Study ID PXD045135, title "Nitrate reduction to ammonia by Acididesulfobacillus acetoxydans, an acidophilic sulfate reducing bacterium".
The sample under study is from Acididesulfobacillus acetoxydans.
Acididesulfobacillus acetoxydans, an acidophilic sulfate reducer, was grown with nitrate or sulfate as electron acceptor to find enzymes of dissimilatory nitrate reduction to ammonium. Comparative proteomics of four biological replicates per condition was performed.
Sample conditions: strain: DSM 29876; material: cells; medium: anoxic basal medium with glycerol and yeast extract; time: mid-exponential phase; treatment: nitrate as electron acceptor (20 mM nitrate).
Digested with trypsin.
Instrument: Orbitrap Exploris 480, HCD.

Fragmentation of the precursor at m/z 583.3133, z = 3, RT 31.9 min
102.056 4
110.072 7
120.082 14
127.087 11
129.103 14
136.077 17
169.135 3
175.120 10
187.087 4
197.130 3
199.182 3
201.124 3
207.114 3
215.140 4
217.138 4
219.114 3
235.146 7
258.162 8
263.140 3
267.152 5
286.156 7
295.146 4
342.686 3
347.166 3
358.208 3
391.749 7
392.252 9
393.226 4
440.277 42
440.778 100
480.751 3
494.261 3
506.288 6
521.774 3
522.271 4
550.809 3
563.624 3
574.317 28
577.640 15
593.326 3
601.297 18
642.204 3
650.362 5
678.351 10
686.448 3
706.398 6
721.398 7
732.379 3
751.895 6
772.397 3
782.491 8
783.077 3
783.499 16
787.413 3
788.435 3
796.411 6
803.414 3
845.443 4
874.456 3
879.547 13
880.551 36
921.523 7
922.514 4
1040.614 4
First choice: RSELDGLRDLAEFAR (confidence 99%)
Modified residues: none; Mass error: +9.6 ppm; Matched intensity: 24%; Bond coverage: 7 of 14; Organism: Acididesulfobacillus acetoxydans; Residues whose order the peaks leave open: S2-D5, G6-D9, L10-A11
Ions assigned:
102.056 4 Imm-E
110.072 7 unassigned
120.082 14 Imm-F
127.087 11 unassigned
129.103 14 unassigned
136.077 17 unassigned
169.135 3 unassigned
175.120 10 y1
187.087 4 unassigned
197.130 3 unassigned
199.182 3 unassigned
201.124 3 unassigned
207.114 3 unassigned
215.140 4 unassigned
217.138 4 unassigned
219.114 3 unassigned
235.146 7 unassigned
258.162 8 unassigned
263.140 3 unassigned
267.152 5 unassigned
286.156 7 unassigned
295.146 4 unassigned
342.686 3 unassigned
347.166 3 unassigned
358.208 3 unassigned
391.749 7 unassigned
392.252 9 unassigned
393.226 4 y3
440.277 42 unassigned
440.778 100 unassigned
480.751 3 y8-NH3++
494.261 3 unassigned
506.288 6 unassigned
521.774 3 b9++
522.271 4 y4
550.809 3 unassigned
563.624 3 unassigned
574.317 28 y10++
577.640 15 p-NH3+++
593.326 3 unassigned
601.297 18 b5
642.204 3 unassigned
650.362 5 unassigned
678.351 10 b12++
686.448 3 unassigned
706.398 6 y6
721.398 7 unassigned
732.379 3 unassigned
751.895 6 b13++
772.397 3 unassigned
782.491 8 unassigned
783.077 3 unassigned
783.499 16 unassigned
787.413 3 b14++
788.435 3 unassigned
796.411 6 y14++
803.414 3 y7-H2O
845.443 4 unassigned
874.456 3 unassigned
879.547 13 unassigned
880.551 36 unassigned
921.523 7 unassigned
922.514 4 unassigned
1040.614 4 unassigned